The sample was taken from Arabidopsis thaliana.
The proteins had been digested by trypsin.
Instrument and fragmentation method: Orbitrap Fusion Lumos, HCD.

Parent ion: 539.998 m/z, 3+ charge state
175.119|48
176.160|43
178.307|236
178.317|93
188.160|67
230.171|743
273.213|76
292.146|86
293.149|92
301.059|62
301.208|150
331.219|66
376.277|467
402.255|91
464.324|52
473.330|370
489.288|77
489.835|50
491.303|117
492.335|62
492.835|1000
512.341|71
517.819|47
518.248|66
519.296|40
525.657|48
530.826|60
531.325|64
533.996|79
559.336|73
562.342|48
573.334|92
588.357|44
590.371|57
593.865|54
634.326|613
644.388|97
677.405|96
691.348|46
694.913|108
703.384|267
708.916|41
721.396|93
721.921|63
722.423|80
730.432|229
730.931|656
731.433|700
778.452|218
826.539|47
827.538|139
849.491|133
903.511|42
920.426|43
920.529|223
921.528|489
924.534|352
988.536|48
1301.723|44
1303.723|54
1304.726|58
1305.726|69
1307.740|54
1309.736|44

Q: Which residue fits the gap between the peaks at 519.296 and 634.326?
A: The separation is 115.030, consistent with aspartate (D) at residue mass 115.027.

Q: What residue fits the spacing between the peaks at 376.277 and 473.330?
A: The separation is 97.053, consistent with proline (P) at residue mass 97.053.

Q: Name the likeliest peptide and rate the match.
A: (tmt)-TTSDGPK(tmt)PK(tmt) - firm, 99%

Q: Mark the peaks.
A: 376.28 is y1, 473.33 is y2, 464.32 is y4^2+, 492.84 is y5^2+, 593.87 is y7^2+, 644.39 is y8^2+, 331.22 is b1, 519.30 is b3, 634.33 is b4, 691.35 is b5, 573.33 is b7^2+, 491.30 is a3, 534.00 is p-H2O^3+, 512.34 is internal-GPK(tmt), 230.17 is whole tag

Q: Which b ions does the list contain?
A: b1, b3, b4, b5 and b7.